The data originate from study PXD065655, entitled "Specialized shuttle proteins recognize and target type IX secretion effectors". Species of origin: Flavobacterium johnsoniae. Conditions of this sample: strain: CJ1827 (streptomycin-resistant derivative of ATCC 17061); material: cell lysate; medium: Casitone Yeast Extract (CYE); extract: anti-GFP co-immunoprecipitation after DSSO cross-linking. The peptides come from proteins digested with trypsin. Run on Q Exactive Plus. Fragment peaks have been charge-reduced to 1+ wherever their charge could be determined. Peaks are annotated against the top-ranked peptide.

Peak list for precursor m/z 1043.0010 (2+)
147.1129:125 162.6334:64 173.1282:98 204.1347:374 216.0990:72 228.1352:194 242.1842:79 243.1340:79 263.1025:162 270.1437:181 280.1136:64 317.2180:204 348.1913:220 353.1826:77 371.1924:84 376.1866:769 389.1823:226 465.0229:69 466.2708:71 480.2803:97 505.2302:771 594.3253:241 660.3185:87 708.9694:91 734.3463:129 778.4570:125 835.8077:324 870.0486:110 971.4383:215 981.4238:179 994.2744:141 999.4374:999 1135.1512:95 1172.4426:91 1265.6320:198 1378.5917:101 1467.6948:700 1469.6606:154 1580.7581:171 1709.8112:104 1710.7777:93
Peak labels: y1+ at 147.1129, y2+ at 204.1347, int IN at 228.1352, int IE at 243.1340, b2+ at 263.1025, y3+ at 317.2180, a3+ at 348.1913, b3+ at 376.1866, y4+ at 480.2803, b4+ at 505.2302, y5+ at 594.3253, y13++ at 734.3463, y7+ at 778.4570, y11+ at 1265.6320, b12+ at 1378.5917, y13+ at 1467.6948, y14+ at 1580.7581, y15+ at 1709.8112
Sequence: [+27.9949]-SFIEISDDKEDAINYLGK
Confidence: 75%
Lower-ranked matches: S[+27.9949]FIEISDDKEDAINYLGK [15%]
Too few site-determining ions to place the modification firmly.
Neutral mass: 2083.987 Da